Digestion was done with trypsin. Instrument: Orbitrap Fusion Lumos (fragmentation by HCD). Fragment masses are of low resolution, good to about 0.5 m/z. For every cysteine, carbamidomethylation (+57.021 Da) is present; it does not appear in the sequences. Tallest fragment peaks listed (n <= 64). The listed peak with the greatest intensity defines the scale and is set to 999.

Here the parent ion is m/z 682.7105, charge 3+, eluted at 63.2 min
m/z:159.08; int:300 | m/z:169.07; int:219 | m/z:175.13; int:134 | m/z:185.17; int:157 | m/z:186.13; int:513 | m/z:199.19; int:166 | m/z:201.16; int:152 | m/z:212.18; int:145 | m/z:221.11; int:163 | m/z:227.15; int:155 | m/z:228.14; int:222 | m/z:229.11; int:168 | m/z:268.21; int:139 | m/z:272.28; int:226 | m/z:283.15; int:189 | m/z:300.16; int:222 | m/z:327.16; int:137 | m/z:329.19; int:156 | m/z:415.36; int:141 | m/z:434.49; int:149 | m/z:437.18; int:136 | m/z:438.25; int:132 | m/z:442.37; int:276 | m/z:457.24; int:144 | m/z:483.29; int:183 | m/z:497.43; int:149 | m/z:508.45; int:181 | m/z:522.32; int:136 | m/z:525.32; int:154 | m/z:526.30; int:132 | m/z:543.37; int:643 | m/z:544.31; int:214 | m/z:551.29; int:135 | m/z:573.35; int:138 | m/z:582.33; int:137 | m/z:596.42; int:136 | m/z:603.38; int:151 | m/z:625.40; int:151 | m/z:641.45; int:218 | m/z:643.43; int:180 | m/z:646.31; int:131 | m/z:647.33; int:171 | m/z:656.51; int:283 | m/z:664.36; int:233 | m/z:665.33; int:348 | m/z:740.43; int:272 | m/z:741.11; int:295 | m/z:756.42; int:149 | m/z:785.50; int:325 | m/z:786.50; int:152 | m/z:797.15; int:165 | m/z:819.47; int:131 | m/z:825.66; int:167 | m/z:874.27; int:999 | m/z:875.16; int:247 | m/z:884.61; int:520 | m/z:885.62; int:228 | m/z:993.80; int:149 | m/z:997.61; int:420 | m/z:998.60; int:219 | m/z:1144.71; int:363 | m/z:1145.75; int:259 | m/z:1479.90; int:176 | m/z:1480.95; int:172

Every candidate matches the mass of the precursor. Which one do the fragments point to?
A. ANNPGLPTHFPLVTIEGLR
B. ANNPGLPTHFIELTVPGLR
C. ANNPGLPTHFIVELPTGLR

Final answer: C, ANNPGLPTHFIVELPTGLR. Matches (b and y ions) = 15 for A, 16 for B and 20 for C.

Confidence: confident, 99%
Assigned peaks: 175.13 y1; 543.37 y5; 656.51 y6; 785.50 y7; 884.61 y8; 997.61 y9; 1144.71 y10; 641.45 y11 2+; 1479.90 y13; 740.43 y13 2+; 797.15 y14 2+; 825.66 y15 2+; 874.27 y16 2+; 186.13 b2; 300.16 b3; 664.36 b7; 169.07 b2-NH3; 283.15 b3-NH3; 437.18 b5-NH3; 646.31 b7-H2O; 647.33 b7-NH3; 272.28 y5 2+ or a3; 525.32 b10 2+ or y5-H2O; 544.31 y5 isotope; 786.50 y7 isotope; 885.62 y8 isotope; 998.60 y9 isotope; 1145.75 y10 isotope; 1480.95 y13 isotope